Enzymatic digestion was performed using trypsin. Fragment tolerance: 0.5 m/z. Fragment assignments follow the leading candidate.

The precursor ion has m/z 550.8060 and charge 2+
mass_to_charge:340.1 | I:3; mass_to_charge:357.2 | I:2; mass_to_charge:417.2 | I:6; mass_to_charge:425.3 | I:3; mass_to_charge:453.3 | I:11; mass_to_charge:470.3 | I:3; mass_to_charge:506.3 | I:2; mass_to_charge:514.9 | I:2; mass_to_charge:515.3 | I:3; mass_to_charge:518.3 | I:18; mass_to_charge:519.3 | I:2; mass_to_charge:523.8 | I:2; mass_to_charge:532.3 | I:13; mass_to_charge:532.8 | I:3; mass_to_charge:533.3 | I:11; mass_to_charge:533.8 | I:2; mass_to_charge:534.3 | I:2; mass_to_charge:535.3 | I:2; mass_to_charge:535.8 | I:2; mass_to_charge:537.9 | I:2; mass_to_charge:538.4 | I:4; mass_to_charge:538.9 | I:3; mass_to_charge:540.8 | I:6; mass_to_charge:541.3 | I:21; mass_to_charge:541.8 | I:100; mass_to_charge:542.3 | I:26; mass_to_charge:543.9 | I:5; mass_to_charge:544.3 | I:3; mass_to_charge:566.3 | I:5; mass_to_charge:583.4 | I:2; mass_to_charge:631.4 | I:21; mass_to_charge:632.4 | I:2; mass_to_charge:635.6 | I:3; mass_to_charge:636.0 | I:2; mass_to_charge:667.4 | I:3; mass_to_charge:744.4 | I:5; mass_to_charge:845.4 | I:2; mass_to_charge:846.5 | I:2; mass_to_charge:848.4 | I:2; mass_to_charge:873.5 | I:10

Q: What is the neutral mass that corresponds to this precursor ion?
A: With 1.00728 as the proton mass, (m/z − 1.00728) × 2 = 1099.597 Da.

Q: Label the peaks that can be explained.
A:
417.2,y_3 +NQR
518.3,y_4 +T
631.4,y_5 +L
744.4,y_6 +I
873.5,y_7 +E
357.2,b_3 +QVE
470.3,b_4 +I
583.4,b_5 +L
340.1,b_3-NH3
453.3,b_4-NH3
566.3,b_5-NH3
667.4,b_6-NH3
541.8,parent-H2O 2+
519.3,y_4 iso1
632.4,y_5 iso1

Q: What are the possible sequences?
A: QVEILTNQR - secure, 99%

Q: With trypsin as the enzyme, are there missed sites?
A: There are none.

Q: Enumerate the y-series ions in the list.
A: y3, y4, y5, y6 and y7.

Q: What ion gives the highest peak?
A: m/z: 541.8 | Ion: parent-H2O 2+ | Description: the whole peptide after loss of water

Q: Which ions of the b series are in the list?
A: b3, b4 and b5.